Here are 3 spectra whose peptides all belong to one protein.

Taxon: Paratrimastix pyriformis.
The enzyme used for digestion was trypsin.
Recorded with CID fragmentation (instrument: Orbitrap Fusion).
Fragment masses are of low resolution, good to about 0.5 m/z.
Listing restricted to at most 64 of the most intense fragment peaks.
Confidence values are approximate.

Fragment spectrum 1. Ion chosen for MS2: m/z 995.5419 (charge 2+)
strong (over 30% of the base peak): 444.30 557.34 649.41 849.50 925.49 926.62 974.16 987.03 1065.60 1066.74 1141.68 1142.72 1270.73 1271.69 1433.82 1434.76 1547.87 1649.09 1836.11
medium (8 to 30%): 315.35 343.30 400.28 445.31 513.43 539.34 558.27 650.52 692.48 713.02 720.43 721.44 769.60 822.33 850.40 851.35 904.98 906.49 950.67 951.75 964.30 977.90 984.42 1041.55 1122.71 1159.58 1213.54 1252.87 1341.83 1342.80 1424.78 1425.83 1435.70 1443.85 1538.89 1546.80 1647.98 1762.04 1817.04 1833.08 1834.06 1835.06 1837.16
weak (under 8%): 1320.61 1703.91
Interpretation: (+229.16)-LTLYETDFETIFLR
ID confidence: 99%
Ions assigned: a1+ (315.35), b1+ (343.30), b2+ (444.30), b2+ 13C (445.31), b3-H2O+ (539.34), b3+ (557.34), b3+ 13C (558.27), y5+ (649.41), a4+ (692.48), b4+ (720.43), b4+ 13C (721.44), b5+ (849.50), b5+ 13C (850.40), y7+ (925.49), b6+ (950.67), b6+ 13C (951.75), precursor-H2O++ (987.03), b7+ (1065.60), y9+ (1141.68), y10+ (1270.73), b9+ (1341.83), b9+ 13C (1342.80), b10-H2O+ (1424.78), y11+ (1433.82), y12+ (1546.80), y13+ (1647.98)

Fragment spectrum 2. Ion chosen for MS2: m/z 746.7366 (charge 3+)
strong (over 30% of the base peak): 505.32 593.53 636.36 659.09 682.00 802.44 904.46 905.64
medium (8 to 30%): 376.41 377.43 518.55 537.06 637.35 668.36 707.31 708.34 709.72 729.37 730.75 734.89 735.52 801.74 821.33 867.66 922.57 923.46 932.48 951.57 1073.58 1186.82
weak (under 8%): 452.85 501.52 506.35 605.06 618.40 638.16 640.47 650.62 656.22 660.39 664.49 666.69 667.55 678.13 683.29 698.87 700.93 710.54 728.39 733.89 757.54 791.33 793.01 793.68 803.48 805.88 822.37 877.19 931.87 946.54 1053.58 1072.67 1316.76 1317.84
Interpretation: (+229.16)-FEDIGLPALMTNAMEK(+229.16)
ID confidence: 99%
Ions assigned: y1+ (376.41), y1+ 13C (377.43), y2+ (505.32), b8++ (537.06), b9++ (593.53), y3-H2O+ (618.40), y3+ (636.36), y3+ 13C (637.35), b10++ (659.09), y4+ (707.31), b11++ (709.72), b12-H2O++ (757.54), b5+ (791.33), b13-H2O++ (793.01), b13++ (801.74), y5+ (821.33), y5+ 13C (822.37), b14++ (867.66), b6+ (904.46), y6+ (922.57), y7+ (1053.58), b8+ (1072.67), b10+ (1316.76), b10+ 13C (1317.84)

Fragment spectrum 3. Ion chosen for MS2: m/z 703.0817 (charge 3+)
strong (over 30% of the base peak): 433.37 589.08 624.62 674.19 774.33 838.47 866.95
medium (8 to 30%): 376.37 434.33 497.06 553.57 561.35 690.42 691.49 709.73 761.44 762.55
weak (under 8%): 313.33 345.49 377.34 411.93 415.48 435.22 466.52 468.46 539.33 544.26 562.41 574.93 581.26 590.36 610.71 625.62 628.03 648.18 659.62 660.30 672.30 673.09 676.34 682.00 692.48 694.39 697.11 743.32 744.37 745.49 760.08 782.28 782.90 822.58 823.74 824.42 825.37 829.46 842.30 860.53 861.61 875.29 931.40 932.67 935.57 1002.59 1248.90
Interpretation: (+229.16)-DHVIQIGLAAVAEQGK(+229.16)
ID confidence: 99%
Ions assigned: y1+ (376.37), y1+ 13C (377.34), b5++ (411.93), y2+ (433.37), y2+ 13C (434.33), b6++ (468.46), b7++ (497.06), b8++ (553.57), y3+ (561.35), y3+ 13C (562.41), b9++ (589.08), b10++ (624.62), b11++ (674.19), y4+ (690.42), y4+ 13C (691.49), b4+ (694.39), b12++ (709.73), y5-NH3+ (744.37), y5-NH3+ 13C (745.49), y5+ (761.44), y5+ 13C (762.55), b13++ (774.33), b14++ (838.47), y6+ (860.53), y6+ 13C (861.61), b15++ (866.95), b6+ (935.57), y8+ (1002.59)

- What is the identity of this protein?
  Cullin 1 (PAPYR_2292, A0ABQ8UQZ9).

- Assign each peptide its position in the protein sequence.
  LTLYETDFETIFLR (239-252), DHVIQIGLAAVAEQGK (362-377), FEDIGLPALMTNAMEK (566-581).

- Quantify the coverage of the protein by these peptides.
  The covered part amounts to 46 of 790 residues (6%).